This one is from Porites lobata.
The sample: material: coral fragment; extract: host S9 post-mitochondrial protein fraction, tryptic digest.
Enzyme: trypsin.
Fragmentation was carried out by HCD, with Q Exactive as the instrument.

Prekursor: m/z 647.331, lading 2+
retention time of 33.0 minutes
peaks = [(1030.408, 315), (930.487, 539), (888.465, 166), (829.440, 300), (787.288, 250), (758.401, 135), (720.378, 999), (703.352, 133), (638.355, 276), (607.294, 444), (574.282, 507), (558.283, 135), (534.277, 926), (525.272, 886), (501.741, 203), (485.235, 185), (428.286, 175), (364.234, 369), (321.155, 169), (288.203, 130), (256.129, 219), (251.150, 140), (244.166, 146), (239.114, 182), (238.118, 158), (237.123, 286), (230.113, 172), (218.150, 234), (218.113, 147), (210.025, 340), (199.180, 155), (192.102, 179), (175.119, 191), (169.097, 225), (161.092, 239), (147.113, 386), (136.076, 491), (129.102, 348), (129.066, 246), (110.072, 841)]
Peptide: GAHQNVIPASTGAA
Confidence: probable, 90%
Molecular formula: C54H88N18O19 | Calculated mass: 1292.6473 Da | Bond coverage: 6 of 13 | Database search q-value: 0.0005 | Measured neutral mass: 1292.647 Da
Explained peaks: immonium H 110.072, b2 129.066, y2 161.092, y3 218.113, int TGA 230.113, int PAS-18 238.118, int PAS 256.129, int PASTGA 485.235, b12-18^2 558.283, y7 574.282, b6 607.294, b7-17 703.352, b7 720.378, b9 888.465